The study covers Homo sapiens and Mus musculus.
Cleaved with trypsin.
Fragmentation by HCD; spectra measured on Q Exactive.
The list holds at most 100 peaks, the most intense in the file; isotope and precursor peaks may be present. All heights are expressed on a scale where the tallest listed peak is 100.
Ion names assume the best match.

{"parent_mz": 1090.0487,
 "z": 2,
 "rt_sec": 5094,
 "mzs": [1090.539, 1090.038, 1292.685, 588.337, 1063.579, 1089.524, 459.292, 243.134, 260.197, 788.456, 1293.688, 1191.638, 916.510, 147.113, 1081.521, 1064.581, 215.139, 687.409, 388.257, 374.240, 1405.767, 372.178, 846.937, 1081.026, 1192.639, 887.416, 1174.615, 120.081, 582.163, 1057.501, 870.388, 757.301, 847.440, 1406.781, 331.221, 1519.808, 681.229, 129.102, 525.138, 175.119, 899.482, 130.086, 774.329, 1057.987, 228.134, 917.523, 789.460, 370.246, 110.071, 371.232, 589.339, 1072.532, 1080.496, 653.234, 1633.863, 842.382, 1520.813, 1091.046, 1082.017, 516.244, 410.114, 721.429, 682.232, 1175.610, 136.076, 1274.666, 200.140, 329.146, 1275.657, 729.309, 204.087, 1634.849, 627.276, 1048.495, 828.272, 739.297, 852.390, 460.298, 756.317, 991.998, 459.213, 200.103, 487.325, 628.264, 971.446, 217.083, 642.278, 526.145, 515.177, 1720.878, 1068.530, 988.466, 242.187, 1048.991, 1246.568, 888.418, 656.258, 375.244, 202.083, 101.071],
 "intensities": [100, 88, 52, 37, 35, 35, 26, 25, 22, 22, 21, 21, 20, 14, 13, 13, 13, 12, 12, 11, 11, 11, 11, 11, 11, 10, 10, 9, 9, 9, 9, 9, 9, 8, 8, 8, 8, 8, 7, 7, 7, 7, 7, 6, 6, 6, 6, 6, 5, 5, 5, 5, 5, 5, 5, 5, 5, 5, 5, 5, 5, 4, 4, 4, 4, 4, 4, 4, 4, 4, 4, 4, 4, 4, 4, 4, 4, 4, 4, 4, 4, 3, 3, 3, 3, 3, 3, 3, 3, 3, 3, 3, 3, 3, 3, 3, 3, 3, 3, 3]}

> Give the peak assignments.
m/z 147.113: y1
m/z 260.197: y2
m/z 388.257: y3
m/z 459.292: y4
m/z 588.337: y5
m/z 687.409: y6
m/z 788.456: y7
m/z 916.510: y8
m/z 1063.579: y9
m/z 1191.638: y10
m/z 1292.685: y11
m/z 1405.767: y12
m/z 1519.808: y13
m/z 1633.863: y14
m/z 1720.878: y15
m/z 243.134: b2
m/z 372.178: b3
m/z 459.213: b4
m/z 774.329: b7
m/z 887.416: b8
m/z 988.466: b9
m/z 129.102: y1-H2O
m/z 130.086: y1-NH3
m/z 242.187: y2-H2O
m/z 370.246: y3-H2O
m/z 371.232: y3-NH3
m/z 899.482: y8-NH3
m/z 1174.615: y10-NH3
m/z 1274.666: y11-H2O
m/z 642.278: b6-H2O
m/z 756.317: b7-H2O
m/z 757.301: b7-NH3
m/z 870.388: b8-NH3
m/z 971.446: b9-NH3
m/z 1246.568: b11-NH3
m/z 215.139: a2
m/z 1081.026: prec-H2O++
m/z 200.103: AQ internal
m/z 200.140: NL-CO internal
m/z 202.083: SN internal
m/z 217.083: ES internal
m/z 228.134: NL internal
m/z 329.146: EAQ internal
m/z 101.071: immonium Q
m/z 120.081: immonium F
m/z 460.298: y4 isotope
m/z 589.339: y5 isotope
m/z 789.460: y7 isotope
m/z 888.418: b8 isotope
m/z 1064.581: y9 isotope
m/z 1081.521: prec-H2O++ isotope
m/z 1082.017: prec-H2O++ 2nd isotope
m/z 1175.610: y10-NH3 isotope
m/z 1192.639: y10 isotope
m/z 1293.688: y11 isotope
m/z 1406.781: y12 isotope
m/z 1520.813: y13 isotope

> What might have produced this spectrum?
LEESSNNLTQFQTVEAQLK
How sure: high

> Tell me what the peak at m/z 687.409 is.
Ion: y6. m/z: 687.409. Corresponds to the last 6 residues (VEAQLK), charge 1+.

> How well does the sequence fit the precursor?
Calculation gives m/z 1090.0475, hence an error of +1.1 ppm.